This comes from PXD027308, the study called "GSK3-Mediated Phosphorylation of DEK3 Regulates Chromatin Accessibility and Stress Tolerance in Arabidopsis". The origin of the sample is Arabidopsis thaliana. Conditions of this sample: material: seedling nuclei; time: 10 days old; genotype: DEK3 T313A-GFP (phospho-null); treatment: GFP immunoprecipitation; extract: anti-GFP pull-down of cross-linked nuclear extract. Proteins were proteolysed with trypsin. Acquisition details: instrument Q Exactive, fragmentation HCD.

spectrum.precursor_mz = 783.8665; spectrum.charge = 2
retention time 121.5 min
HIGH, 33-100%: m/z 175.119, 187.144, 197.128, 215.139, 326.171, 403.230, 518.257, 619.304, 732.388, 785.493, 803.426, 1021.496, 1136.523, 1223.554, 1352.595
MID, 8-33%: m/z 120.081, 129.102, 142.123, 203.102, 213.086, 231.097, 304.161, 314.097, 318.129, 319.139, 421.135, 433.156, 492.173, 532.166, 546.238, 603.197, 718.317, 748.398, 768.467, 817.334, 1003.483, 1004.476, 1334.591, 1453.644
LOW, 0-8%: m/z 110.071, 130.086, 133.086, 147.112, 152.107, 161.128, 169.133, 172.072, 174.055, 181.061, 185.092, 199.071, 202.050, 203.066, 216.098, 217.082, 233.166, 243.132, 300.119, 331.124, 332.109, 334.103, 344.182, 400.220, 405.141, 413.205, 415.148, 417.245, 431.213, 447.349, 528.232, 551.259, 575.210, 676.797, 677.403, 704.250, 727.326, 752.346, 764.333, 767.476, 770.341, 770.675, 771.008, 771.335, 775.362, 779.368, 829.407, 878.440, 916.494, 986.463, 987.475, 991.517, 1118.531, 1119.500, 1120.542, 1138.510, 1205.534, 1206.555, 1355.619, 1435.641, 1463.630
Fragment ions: y1 (175.119) | a2 (187.144) | b2-18 (197.128) | internal-ES-18 (199.071) | internal-SD (203.066) | internal-TE-28 (203.102) | internal-TE-18 (213.086) | b2 (215.139) | internal-ES (217.082) | internal-TE (231.097) | internal-TES-18 (300.119) | y2 (304.161) | internal-ESD-18 (314.097) | internal-TES (318.129) | b3-18 (326.171) | internal-ESD (332.109) | internal-DW(+31.99) (334.103) | b3 (344.182) | y3 (403.230) | internal-DW(+31.99)A (405.141) | b4-18 (413.205) | internal-SDW(+31.99) (421.135) | b4 (431.213) | internal-TESD (433.156) | internal-SDW(+31.99)A (492.173) | y4 (518.257) | b5-18 (528.232) | b5 (546.238) | y5 (619.304) | y11^2 (676.797) | y12-18^2 (718.317) | y12^2 (727.326) | y6 (732.388) | y7 (803.426) | b7-18 (817.334) | y8-18 (1003.483) | y8-17 (1004.476) | y8 (1021.496) | y9-17 (1119.500) | y9 (1136.523) | y10-18 (1205.534) | y10 (1223.554) | y11-18 (1334.591) | y11 (1352.595) | y12-18 (1435.641) | y12 (1453.644)
Putative peptide: ITESDW(+31.99)ALTDVER
Chance of being right: 90%
Alternatives: n/a
Modified residues: dioxidation on W6
Chemical formula: C66H103N17O27
Calculated monoisotopic mass: 1565.7209 Da
Cleavages seen: 12 of 12
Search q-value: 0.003
Neutral mass: 1565.718 Da
Residues the ladder does not order: none